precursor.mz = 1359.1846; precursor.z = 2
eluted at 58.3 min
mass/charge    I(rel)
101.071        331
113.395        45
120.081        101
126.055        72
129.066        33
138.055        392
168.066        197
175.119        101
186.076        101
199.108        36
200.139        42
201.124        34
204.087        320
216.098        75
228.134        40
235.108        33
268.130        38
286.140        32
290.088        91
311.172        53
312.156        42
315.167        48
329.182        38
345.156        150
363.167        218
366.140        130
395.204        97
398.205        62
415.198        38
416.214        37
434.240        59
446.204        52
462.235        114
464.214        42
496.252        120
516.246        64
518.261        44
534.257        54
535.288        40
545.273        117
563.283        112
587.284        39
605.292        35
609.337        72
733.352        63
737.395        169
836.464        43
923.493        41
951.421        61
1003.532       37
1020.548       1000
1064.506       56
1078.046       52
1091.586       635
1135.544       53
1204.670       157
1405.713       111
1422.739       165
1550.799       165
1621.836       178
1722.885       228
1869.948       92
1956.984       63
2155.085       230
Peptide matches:
#1 FSQVTPTSFTAQW[+31.9898]IAPSVQLTGYR (90%)
Precursor mass error: +1.8 ppm | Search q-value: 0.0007 | Precursor neutral mass: 2716.355 Da | Order not shown by the fragments: F1-S2, P6-T7, G22-Y23
Peak identities:
1020.55	y9+
1091.59	y10+
101.07	Imm-Q
2155.09	y19+
1722.89	y15+
363.17	b3+
1621.84	y14+
737.40	y6+
1550.80	y13+
1422.74	y12+
1204.67	y11+
345.16	b3-H2O+
496.25	y4+
545.27	b5-H2O+
462.24	b4+
563.28	b5+
1405.71	y12-NH3+
120.08	Imm-F
175.12	y1+
395.20	y3+
1869.95	y16+
216.10	SQ internal
609.34	y5+
1956.98	y17+
434.24	a4+
534.26	PTSFT internal
311.17	QVT-H2O internal
1078.05	y19++
315.17	SQV internal
836.46	y7+
200.14	QV-CO internal
923.49	y8+
228.13	QV internal
535.29	a5+
268.13	PTS-H2O internal
329.18	QVT internal
416.21	SQVT internal
199.11	TP internal
605.29	PTSFTA internal
201.12	VT internal
235.11	b2+
286.14	PTS internal

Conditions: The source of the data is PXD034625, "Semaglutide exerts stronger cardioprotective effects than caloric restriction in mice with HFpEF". Sample: Mus musculus. Recorded for this sample: material: blood plasma. The proteins underwent trypsin digestion. Peptide fragmentation: HCD.